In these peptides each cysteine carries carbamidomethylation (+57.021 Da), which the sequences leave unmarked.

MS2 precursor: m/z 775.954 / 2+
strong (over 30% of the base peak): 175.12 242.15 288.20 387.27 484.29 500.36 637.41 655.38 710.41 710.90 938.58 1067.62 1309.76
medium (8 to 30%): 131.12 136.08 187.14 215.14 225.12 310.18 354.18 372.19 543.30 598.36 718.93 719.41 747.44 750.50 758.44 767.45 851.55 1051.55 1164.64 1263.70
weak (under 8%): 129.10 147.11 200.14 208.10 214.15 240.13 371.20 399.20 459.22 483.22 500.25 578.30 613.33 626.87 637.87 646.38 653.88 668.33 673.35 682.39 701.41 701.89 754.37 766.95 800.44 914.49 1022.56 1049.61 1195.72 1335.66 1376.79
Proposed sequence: IQK[GG]ESTLHLVLR (0.99)
Bonds covered: 11 of 11; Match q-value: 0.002; Observed mass: 1549.893 Da; Specificity: one end was not made by the enzyme
Peak annotations: y9 at 1067.62 | y8 at 938.58 | y10 at 1309.76 | y10^2+ at 655.38 | y11-17^2+ at 710.90 | y5 at 637.41 | y11-18^2+ at 710.41 | b3 at 484.29 | y4 at 500.36 | b2 at 242.15 | y3 at 387.27 | y1 at 175.12 | y2 at 288.20 | y7 at 851.55 | y6 at 750.50 | y11^2+ at 719.41 | b2-17 at 225.12 | internal-K[GG]E at 372.19 | internal-TL-28 at 187.14 | b9 at 1164.64 | b8 at 1051.55 | internal-K[GG]E-18 at 354.18 | b10 at 1263.70 | internal-TL at 215.14 | precursor-18^2+ isotope at 767.45 | precursor-18^2+ at 766.95 | b4 at 613.33 | y9-18 at 1049.61 | y10-18^2+ at 646.38 | b11 at 1376.79 | b7 at 914.49 | internal-QK[GG] at 371.20 | internal-QK[GG]E at 500.25 | internal-K[GG]ES at 459.22 | a2 at 214.15

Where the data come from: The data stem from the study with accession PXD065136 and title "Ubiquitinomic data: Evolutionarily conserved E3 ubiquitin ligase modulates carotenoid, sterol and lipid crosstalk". Origin (species): Phaffia rhodozyma. Sample details: strain: CBS 6938; genotype: wild type; material: cells; time: 12 h culture; extract: K-ε-GG ubiquitin remnant peptide enrichment. Cleavage enzyme: trypsin. Fragmentation: HCD; instrument: Q Exactive HF-X.